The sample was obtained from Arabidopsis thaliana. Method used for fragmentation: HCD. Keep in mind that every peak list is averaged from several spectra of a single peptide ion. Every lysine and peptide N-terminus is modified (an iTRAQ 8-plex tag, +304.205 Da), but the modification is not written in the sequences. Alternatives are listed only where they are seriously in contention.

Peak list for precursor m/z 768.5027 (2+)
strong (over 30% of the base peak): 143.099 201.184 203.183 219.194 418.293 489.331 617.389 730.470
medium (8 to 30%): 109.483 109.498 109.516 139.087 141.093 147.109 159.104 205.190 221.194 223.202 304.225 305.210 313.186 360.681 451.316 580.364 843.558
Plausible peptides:
* LAQLLIEK [80%]
* IAQLIIEK [15%]
Peak assignments (top candidate): 305.210 tag ion, 313.186 AQL internal, 418.293 b(1)+, 451.316 y(1)+, 489.331 b(2)+, 580.364 y(2)+, 617.389 b(3)+, 730.470 b(4)+, 843.558 b(5)+